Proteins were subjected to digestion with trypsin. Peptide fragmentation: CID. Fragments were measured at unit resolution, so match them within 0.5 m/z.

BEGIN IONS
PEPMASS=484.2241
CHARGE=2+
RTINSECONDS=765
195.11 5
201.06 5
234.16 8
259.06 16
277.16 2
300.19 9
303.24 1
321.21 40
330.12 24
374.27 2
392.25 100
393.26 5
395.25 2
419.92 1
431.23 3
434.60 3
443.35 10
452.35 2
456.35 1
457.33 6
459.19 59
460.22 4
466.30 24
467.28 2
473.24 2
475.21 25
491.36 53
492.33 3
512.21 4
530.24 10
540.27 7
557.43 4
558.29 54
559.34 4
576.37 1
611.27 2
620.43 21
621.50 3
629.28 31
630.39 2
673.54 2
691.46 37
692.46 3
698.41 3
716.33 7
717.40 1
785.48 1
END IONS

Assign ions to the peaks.
y2 234.16, y3 321.21, y4 392.25, y5 491.36, y6 620.43, y7 691.46, b2 277.16, b5 576.37, y3-H2O 303.24, y4-H2O 374.27, y5-H2O 473.24, b2-H2O 259.06, b3-H2O 330.12, b4-H2O 459.19, b5-H2O 558.29, b6-H2O 629.28, b7-H2O 716.33, p-H2O++ 475.21, y4 isotope 393.26, b4-H2O isotope 460.22, y5 isotope 492.33, b5-H2O isotope 559.34, y6 isotope 621.50, b6-H2O isotope 630.39, y7 isotope 692.46, b7-H2O isotope 717.40

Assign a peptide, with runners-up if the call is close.
EM[+15.9949]AEVASSK - 0.99